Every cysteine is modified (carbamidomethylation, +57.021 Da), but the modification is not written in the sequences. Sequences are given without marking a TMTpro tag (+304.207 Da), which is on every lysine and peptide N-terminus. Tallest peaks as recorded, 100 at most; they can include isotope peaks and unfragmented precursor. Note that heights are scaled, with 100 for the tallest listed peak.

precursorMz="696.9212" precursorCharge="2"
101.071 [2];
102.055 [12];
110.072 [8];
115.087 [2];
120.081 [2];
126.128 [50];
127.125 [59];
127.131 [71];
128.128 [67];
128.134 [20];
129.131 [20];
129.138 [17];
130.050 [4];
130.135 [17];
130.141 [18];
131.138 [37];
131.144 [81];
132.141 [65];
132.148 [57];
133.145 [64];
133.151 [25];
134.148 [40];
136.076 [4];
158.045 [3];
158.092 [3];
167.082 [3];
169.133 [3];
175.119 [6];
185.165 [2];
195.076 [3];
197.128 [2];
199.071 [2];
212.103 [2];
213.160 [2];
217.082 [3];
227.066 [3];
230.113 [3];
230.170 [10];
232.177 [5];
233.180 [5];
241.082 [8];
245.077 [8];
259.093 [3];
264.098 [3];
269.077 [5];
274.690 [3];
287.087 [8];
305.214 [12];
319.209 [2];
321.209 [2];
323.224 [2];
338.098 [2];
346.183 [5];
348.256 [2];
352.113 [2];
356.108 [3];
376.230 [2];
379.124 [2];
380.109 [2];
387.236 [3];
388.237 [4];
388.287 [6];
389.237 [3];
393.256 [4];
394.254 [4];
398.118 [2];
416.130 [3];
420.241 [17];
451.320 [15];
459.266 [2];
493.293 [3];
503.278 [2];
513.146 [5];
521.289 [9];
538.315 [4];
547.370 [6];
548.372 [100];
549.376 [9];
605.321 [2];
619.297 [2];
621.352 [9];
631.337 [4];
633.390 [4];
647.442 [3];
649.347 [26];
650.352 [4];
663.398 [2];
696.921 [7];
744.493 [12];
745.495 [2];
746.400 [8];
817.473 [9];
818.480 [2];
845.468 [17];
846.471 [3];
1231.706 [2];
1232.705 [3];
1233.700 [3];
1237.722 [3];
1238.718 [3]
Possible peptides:
- DTQPVPK	99%
PTMs: only the fixed ones | Calculated mass: 1391.8270 Da | Precursor mass error: +0.6 ppm | Share of listed intensity explained: 82% | Cleavages seen: 6 of 6 | Neutral mass: 1391.828 Da | Stretches of unproven order: none
Interpreted peaks:
451.32,y1
548.37,y2
647.44,y3
744.49,y4
420.24,b1
521.29,b2
649.35,b3
746.40,b4
845.47,b5
503.28,b2-H2O
631.34,b3-H2O
493.29,a2
621.35,a3
817.47,a5
696.92,prec^2
169.13,internal PV-CO
197.13,internal PV
212.10,internal TQ-H2O
230.11,internal TQ
101.07,imm. Q
305.21,intact tag
126.13,reporter
127.13,reporter
127.13,reporter
128.13,reporter
128.13,reporter
129.13,reporter
129.14,reporter
130.14,reporter
130.14,reporter
131.14,reporter
131.14,reporter
132.14,reporter
132.15,reporter
133.15,reporter
133.15,reporter
134.15,reporter
549.38,y2+i
650.35,b3+i
745.50,y4+i
818.48,a5+i
846.47,b5+i

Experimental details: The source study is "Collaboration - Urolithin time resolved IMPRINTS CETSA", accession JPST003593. The biological source of the sample is Homo sapiens. The sample: strain: HEK293; material: cells; fraction: 8. Peptides were produced with trypsin as the protease. Acquisition: HCD on Q Exactive.